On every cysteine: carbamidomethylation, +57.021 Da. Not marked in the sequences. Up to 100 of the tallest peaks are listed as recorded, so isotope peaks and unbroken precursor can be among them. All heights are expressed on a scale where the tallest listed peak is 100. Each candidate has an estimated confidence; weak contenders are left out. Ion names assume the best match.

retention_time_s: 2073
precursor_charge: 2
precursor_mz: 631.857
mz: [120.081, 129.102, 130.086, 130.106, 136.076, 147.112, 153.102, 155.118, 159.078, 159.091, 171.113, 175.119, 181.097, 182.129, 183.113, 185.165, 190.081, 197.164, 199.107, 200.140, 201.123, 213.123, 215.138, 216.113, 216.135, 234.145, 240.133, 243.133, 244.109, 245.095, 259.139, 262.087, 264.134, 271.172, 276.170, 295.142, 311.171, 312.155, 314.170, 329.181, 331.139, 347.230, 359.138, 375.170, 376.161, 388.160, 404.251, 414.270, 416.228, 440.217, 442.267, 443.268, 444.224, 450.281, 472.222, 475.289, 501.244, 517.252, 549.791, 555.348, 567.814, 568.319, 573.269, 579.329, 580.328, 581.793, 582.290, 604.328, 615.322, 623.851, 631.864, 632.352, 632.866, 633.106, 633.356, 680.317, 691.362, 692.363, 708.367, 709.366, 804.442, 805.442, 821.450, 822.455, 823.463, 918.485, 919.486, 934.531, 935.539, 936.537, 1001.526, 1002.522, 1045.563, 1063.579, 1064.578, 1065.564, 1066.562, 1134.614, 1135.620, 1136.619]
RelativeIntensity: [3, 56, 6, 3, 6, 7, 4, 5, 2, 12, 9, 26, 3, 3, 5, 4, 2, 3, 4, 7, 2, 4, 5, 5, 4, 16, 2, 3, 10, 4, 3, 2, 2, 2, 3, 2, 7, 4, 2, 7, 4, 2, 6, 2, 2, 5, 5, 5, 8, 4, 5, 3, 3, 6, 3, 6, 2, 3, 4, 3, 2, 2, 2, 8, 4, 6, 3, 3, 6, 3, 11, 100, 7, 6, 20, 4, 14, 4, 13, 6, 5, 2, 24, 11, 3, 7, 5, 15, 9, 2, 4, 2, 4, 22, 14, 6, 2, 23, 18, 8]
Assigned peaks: 175.119 y1, 450.281 y3, 579.329 y4, 708.367 y5, 821.450 y6, 934.531 y7, 1063.579 y8, 1134.614 y9, 567.814 y9++, 200.140 b2, 329.181 b3, 442.267 b4, 555.348 b5, 1045.563 y8-H2O, 182.129 b2-H2O, 183.113 b2-NH3, 311.171 b3-H2O, 312.155 b3-NH3, 414.270 a4, 314.170 int(AEI), 120.081 imm(F), 443.268 b4 M+1, 568.319 y9++ M+1, 580.328 y4 M+1, 709.366 y5 M+1, 822.455 y6 M+1, 823.463 y6 M+2, 935.539 y7 M+1, 936.537 y7 M+2, 1064.578 y8 M+1, 1135.620 y9 M+1, 1136.619 y9 M+2
First choice: KAEIIEEFKR (99%)
Modifications: none; Formula: C57H95N15O17; Calculated mass: 1261.7030 Da; Matched intensity: 37%; Observed mass: 1261.699 Da; Order not fixed by the main ion series: F8-K9

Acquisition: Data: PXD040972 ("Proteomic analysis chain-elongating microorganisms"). Sample conditions: organism: Clostridium kluyveri-dominated enrichment culture; material: cell pellet; medium: mineral medium. Peptides were generated by digestion with trypsin. Instrument = Q Exactive; fragmentation = HCD.